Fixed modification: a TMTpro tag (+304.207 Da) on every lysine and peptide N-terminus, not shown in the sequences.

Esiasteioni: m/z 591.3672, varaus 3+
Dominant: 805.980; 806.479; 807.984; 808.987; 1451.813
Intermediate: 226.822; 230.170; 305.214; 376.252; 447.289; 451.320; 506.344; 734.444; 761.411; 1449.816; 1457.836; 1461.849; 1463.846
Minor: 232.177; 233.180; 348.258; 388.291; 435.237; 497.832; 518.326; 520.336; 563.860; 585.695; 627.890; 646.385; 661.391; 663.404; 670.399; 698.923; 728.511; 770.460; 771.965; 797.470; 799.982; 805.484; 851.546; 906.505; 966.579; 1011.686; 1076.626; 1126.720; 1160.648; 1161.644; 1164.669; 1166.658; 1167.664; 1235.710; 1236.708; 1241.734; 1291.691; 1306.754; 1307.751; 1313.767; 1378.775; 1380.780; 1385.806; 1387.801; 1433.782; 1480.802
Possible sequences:
1) AAAQDQKK (prob. 99%)
Modifications: only the fixed ones | Monoisotopic mass: 1771.0774 Da | Precursor mass error: +1.4 ppm | Share of listed intensity explained: 20% | Backbone bonds with an ion: 6 of 7 | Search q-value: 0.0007 | Protein's organism: Bdellovibrio bacteriovorus | Neutral mass: 1771.080 Da | Cleavage: one end was not made by the enzyme
Assignments:
305.214,tag ion
348.258,a1
376.252,b1
447.289,b2
451.320,y1
497.832,y3-NH3^2
506.344,y3^2
518.326,b3
563.860,y4^2
585.695,precursor-NH3^3
627.890,y5^2
646.385,b4
661.391,b7^2
663.404,y6^2
698.923,y7^2
761.411,b5
1011.686,y3

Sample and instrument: Proteolytic enzyme: trypsin. Instrument: Orbitrap Fusion Lumos.